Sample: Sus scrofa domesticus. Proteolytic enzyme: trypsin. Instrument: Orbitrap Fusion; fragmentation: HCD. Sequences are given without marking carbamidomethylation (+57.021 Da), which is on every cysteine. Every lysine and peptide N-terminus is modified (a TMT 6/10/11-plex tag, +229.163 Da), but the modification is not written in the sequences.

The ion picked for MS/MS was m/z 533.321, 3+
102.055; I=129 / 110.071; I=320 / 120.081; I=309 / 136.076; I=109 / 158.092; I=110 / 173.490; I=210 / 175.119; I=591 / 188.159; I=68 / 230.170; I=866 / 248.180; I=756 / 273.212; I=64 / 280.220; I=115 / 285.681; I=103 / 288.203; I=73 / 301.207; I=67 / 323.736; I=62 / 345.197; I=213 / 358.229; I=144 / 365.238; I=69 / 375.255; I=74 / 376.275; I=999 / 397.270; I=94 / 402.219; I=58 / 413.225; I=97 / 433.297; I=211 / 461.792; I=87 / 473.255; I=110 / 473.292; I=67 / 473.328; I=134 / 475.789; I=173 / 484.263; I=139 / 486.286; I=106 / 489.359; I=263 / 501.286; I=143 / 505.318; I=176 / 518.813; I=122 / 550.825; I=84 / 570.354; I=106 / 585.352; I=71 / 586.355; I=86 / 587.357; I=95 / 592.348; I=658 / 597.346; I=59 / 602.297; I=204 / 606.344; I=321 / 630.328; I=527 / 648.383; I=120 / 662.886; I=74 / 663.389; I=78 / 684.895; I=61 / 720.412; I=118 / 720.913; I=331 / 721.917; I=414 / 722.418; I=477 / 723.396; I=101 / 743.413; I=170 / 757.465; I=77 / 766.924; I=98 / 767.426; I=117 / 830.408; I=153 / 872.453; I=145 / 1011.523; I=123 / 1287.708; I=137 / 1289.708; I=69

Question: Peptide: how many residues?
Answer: 9 residues long.

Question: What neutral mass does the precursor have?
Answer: With 1.00728 as the proton mass, (m/z − 1.00728) × 3 = 1596.941 Da.

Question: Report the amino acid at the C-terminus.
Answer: Arginine, R.

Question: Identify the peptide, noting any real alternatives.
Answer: KSFENFIVR (99%)

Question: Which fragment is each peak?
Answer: y1 = 175.119, y5 = 648.383, y8 = 1011.523, b4 2+ = 475.789, b6 2+ = 606.344, b7 2+ = 662.886, y1-NH3 = 158.092, immonium E = 102.055, immonium F = 120.081, cleaved tag = 230.170, b7 2+ iso1 = 663.389

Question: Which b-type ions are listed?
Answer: b4, b6 and b7.

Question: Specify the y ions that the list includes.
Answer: y1, y5 and y8.